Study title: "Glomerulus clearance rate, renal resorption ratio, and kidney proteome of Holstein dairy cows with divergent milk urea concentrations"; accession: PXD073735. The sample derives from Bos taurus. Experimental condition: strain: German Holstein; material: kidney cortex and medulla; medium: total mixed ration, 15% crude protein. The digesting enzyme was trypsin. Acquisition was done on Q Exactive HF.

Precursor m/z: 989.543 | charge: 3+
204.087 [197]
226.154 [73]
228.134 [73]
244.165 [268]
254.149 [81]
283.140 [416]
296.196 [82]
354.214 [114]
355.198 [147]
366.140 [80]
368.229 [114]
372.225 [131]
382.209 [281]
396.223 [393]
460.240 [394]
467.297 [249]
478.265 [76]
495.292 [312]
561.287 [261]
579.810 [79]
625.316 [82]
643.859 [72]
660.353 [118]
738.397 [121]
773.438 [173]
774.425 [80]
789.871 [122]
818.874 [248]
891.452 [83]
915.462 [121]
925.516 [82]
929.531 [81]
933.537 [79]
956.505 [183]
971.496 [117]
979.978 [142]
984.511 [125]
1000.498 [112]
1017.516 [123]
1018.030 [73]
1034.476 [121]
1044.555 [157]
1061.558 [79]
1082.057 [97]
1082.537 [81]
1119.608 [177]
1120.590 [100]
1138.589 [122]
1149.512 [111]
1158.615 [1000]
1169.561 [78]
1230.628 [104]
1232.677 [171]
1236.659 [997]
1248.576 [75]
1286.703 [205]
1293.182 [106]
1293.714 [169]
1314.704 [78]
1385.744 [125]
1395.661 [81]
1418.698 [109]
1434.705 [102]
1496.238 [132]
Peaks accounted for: {"y2": 244.165, "y3": 372.225, "y8": 891.452, "y10": 1061.558, "y11": 1158.615, "y11++": 579.810, "y12": 1286.703, "y12++": 643.859, "y19++": 1017.516, "y20++": 1082.057, "y21++": 1138.589, "y23++": 1236.659, "y24++": 1293.182, "y26++": 1385.744, "y27+++": 956.505, "b3": 254.149, "b4": 382.209, "b5": 495.292, "b9": 933.537, "b11": 1119.608, "b12": 1232.677, "y3-H2O": 354.214, "y3-NH3": 355.198, "y10-NH3": 1044.555, "b5-NH3": 478.265, "a3": 226.154, "a5": 467.297, "internal PGQ": 283.140, "internal PGQL": 396.223, "internal PVLEGE": 625.316}
Possible identities:
* VPGQLPVLEGEIFDSVKPGLSAFVDQPK (strong)
Mods: none
Theoretical neutral mass: 2965.5801 Da
Explained intensity: 60%
Backbone bonds with an ion: 16 of 27
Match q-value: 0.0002
Protein: Ectonucleoside triphosphate diphosphohydrolase 5 (ENTPD5, G5E5P3)
Position in protein: 71-98
Stretches of unproven order: P6-V7, G10-E11, F13-V16, G19-L20, S21-D25, P27-K28